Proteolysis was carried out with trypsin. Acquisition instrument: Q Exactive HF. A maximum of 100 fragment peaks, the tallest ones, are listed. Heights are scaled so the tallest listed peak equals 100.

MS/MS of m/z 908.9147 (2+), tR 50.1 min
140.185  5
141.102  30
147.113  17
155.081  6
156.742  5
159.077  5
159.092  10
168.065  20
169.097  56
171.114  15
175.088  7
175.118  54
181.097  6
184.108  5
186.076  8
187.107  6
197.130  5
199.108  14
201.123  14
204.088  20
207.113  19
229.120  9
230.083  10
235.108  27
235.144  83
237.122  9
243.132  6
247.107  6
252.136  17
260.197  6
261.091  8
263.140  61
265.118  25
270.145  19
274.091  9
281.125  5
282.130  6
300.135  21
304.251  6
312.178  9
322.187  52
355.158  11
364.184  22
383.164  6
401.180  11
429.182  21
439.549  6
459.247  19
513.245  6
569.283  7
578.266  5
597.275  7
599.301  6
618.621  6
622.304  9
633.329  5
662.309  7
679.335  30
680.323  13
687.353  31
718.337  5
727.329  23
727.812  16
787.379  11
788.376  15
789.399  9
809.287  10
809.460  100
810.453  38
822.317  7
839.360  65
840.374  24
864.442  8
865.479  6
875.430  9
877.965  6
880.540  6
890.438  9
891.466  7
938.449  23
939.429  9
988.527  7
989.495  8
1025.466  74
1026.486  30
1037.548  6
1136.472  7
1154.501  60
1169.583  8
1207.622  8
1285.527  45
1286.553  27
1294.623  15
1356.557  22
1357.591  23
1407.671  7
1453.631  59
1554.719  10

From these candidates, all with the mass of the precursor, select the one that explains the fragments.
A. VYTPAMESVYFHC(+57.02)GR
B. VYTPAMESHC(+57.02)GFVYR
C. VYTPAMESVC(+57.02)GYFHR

C fits best. In terms of matched b and y ions, the counts are 11 for A, 10 for B and 15 for C.

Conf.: confident, 99%
Fragment assignments:
175.118  y(1)
235.144  a(2)
252.136  internal-TPA-H2O
263.140  b(2)
270.145  internal-TPA
300.135  internal-PAM
312.178  y(2)
364.184  b(3)
429.182  internal-PAME
459.247  y(3)
513.245  y(8)++
622.304  y(4)
662.309  y(5)-NH3
679.335  y(5)
727.329  y(12)++
839.360  y(6)
1025.466  y(8)
1136.472  y(9)-H2O
1154.501  y(9)
1285.527  y(10)
1356.557  y(11)
1453.631  y(12)